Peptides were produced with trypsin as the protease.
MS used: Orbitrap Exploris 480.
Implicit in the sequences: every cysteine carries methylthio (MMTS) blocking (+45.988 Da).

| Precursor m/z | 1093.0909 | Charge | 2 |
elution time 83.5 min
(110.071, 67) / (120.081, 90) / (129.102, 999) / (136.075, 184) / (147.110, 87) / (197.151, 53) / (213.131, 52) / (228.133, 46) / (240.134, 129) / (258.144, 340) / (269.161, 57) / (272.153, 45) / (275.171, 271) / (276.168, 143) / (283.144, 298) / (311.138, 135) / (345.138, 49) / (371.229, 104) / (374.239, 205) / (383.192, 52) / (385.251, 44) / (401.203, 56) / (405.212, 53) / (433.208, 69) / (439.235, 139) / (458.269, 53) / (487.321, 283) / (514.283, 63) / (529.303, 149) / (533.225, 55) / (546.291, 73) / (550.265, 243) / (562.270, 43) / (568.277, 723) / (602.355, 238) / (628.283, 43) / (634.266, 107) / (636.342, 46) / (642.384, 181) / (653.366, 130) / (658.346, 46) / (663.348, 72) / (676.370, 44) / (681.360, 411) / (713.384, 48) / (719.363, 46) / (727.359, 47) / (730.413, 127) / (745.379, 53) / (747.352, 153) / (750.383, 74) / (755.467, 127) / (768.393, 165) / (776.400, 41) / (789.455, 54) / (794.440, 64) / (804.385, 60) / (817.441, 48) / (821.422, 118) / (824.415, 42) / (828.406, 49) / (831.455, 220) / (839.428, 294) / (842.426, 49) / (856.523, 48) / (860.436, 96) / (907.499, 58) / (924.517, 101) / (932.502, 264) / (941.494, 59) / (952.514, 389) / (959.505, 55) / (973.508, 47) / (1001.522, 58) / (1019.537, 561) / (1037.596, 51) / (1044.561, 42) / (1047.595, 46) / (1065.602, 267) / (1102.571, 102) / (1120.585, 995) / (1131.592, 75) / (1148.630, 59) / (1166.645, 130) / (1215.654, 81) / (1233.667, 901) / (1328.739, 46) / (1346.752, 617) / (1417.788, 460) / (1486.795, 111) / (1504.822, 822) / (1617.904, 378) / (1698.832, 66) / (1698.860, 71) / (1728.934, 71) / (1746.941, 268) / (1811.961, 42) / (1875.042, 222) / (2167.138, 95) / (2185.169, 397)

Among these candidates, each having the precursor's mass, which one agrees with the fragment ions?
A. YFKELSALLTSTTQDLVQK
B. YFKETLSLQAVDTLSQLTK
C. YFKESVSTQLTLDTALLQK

The answer is A.

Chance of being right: 99%
Fragment assignments:
imm F	120.081
y1-H2O	129.102
imm Y	136.075
y1	147.110
int VQ	228.133
y2-NH3	258.144
y2	275.171
a2	283.144
b2	311.138
int TQD	345.138
int KEL	371.229
y3	374.239
int ELSA	401.203
int FKE	405.212
b3	439.235
y4	487.321
b4-H2O	550.265
b4	568.277
y5	602.355
a5	653.366
b5-H2O	663.348
b5	681.360
y6-NH3	713.384
y6	730.413
b6-H2O	750.383
b6	768.393
b7-H2O	821.422
y7	831.455
b7	839.428
a8	924.517
y8	932.502
b8	952.514
y9-H2O	1001.522
y9	1019.537
a9	1037.596
b9-H2O	1047.595
b9	1065.602
y10-H2O	1102.571
y10	1120.585
b10-H2O	1148.630
b10	1166.645
y11-H2O	1215.654
y11	1233.667
y12-H2O	1328.739
y12	1346.752
y13	1417.788
y14	1504.822
y15	1617.904
b15	1698.860
y16-H2O	1728.934
y16	1746.941
y17	1875.042
precursor	2185.169